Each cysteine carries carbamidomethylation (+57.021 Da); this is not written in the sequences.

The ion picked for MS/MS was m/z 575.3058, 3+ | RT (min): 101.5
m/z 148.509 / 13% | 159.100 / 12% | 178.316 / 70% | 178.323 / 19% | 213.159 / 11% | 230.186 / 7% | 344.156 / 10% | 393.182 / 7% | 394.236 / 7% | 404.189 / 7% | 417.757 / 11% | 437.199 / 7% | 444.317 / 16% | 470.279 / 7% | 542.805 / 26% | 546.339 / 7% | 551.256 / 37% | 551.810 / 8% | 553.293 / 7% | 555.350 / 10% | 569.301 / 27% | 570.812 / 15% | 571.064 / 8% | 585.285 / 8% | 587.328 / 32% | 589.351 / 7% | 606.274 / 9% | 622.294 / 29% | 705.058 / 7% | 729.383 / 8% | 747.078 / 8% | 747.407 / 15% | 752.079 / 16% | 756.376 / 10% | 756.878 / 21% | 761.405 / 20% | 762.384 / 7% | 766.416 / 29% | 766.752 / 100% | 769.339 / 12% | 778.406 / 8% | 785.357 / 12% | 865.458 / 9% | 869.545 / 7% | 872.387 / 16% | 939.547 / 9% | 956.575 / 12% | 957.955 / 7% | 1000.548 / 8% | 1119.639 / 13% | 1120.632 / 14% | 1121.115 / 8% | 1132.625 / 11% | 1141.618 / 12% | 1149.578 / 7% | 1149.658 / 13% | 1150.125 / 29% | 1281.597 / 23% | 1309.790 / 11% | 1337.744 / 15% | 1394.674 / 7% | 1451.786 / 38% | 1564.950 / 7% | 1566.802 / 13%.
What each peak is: y_3 +NDR = 404.189, y_4 +F = 551.256, y_5 +A = 622.294, y_6 +Y = 785.357, y_6++ = 393.182, y_7 +S = 872.387, y_10++ +PTV = 585.285, y_13++ +TLQ = 756.376, z_1 +R = 159.100, z_5 = 606.274, z_6 +Y = 769.339, z_11 = 1281.597, z_12 +L = 1394.674, b_2 +VI = 213.159, b_5 +TLQ = 555.350, b_9 = 939.547, c_2 +VI = 230.186, c_4 +TL = 444.317, c_8 = 869.545, c_9 +S = 956.575, c_10 +Y = 1119.639, c_12 +AF = 1337.744, c_13 +N = 1451.786, c_14 +D = 1566.802, precursor-H2O+++ = 569.301
Possible sequences:
1) VITLQPTVSYAFNDR	99%
Precursor mass error: +0.9 ppm
Bonds covered: 11 of 14
Observed mass: 1722.896 Da
Stretches of unproven order: V1-I2, P6-V8

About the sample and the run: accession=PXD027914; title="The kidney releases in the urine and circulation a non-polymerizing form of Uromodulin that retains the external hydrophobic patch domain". The sample: organism: Homo sapiens; method: Orbitrap Fusion Lumos, trypsin digest, EThcD. Proteolytic enzyme: trypsin. Fragmentation | EThcD.